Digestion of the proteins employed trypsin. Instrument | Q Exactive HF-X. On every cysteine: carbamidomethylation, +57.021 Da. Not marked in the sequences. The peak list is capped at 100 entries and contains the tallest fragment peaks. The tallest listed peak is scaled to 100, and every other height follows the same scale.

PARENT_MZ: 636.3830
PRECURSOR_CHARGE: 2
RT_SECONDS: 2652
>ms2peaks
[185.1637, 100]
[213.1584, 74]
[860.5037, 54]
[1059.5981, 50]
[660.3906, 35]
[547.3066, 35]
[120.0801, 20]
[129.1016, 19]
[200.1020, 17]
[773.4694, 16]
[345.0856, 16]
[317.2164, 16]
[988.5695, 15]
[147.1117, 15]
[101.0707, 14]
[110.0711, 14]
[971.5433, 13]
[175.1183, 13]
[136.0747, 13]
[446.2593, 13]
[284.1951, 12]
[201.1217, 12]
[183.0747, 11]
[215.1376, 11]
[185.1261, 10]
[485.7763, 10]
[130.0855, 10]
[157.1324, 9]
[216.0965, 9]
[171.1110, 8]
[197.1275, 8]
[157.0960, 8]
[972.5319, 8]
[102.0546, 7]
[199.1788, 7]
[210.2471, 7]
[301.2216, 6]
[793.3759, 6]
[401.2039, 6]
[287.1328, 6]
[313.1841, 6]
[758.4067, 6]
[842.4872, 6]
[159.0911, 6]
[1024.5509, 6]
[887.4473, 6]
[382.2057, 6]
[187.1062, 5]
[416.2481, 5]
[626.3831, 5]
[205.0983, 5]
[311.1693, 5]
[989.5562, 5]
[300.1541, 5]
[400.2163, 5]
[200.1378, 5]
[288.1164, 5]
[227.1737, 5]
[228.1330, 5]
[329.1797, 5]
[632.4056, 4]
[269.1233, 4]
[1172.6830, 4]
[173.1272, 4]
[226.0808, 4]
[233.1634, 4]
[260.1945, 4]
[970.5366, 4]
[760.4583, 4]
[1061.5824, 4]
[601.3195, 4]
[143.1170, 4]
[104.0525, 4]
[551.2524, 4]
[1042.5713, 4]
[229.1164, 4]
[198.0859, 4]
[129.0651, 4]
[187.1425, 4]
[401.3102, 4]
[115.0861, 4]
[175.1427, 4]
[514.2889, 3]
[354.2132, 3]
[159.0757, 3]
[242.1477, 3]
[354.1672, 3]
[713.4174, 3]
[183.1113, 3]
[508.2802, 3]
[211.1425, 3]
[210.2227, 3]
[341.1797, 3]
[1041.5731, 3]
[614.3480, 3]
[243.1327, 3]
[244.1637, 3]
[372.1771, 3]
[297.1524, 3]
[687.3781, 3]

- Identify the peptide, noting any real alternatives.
  VLAQSIITEGLK (high, 99%)

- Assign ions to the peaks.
  101.0707  imm(Q)
102.0546  imm(E)
129.1016  y1-H2O
130.0855  y1-NH3
143.1170  int GL-CO
147.1117  y1
157.1324  int LA-CO
171.1110  int GL
173.1272  int SI-CO
183.1113  int SI-H2O
185.1261  int LA
185.1637  a2
187.1425  int IT-CO
197.1275  int IT-H2O
198.0859  int QS-H2O
199.1788  int II-CO
200.1020  int AQ
201.1217  int SI
213.1584  b2
215.1376  int IT
216.0965  int QS
227.1737  int II
260.1945  y2
269.1233  int AQS-H2O
284.1951  b3
287.1328  int AQS
288.1164  int TEG
300.1541  int EGL
311.1693  int QSI-H2O
313.1841  int LAQ
317.2164  y3
329.1797  int QSI
400.2163  int LAQS
401.2039  int ITEG
446.2593  y4
485.7763  y9-H2O²⁺
547.3066  y5
660.3906  y6
773.4694  y7
842.4872  y8-H2O
860.5037  y8
971.5433  y9-NH3
988.5695  y9
1042.5713  y10-NH3
1059.5981  y10
1172.6830  y11

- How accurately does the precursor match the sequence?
  The calculated m/z equals 636.3821; accordingly, the error equals +1.4 ppm.

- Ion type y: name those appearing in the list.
  y1, y2, y3, y4, y5, y6, y7, y8, y9, y10 and y11.

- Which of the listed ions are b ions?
  b2 and b3.

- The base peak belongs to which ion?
  m/z 185.1637 corresponds to a2, i.e. the first 2 residues (VL), charge 1+, minus CO.